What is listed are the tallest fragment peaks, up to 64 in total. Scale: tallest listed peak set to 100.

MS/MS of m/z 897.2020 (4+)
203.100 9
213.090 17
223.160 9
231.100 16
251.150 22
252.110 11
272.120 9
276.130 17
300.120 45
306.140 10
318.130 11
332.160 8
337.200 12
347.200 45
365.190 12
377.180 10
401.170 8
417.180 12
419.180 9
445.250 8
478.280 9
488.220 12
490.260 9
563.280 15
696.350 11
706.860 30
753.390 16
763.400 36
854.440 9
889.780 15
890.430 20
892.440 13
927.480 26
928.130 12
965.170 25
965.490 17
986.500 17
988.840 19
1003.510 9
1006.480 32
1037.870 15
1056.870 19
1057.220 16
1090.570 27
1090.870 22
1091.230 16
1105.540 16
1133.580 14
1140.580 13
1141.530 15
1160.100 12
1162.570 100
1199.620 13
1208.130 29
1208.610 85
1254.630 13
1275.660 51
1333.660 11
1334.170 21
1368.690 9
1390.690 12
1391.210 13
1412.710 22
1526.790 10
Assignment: STETGFALLGGHPSFLTTQDIHLGVNESLTDTAR (0.90)
Modified residues: none; Formula: C156H245N43O54; Monoisotopic mass: 3584.7747 Da; Explained intensity: 43%; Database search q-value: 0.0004; From protein: Ornithine transcarbamylase, mitochondrial (Otc, P00481); Protein positions: 96-129; Protein's organism: Rattus norvegicus; Order not fixed by the main ion series: S1-E3, G5-L9, G10-H12, P13-I21, S28-L29, T30-D31, T32-R34
Fragment ions: y11 at 1162.57, y12 at 1275.66, b3-H2O at 300.12, y3 at 347.20, y7 at 763.40, y9 at 1006.48, y13++ at 706.86, y22++ at 1208.13, y13 at 1412.71, y25++ 13C at 1334.17, y10 at 1105.54, y5 at 563.28, y8 at 892.44, y25++ at 1333.66, b3 at 318.13, int. GGH at 252.11, int. TGFA at 377.18, b4 at 419.18, int. PSF at 332.16, b4-H2O at 401.17

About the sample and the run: The sample is from Rattus norvegicus. The peptides result from digestion with trypsin. Spectra from Q Exactive HF-X.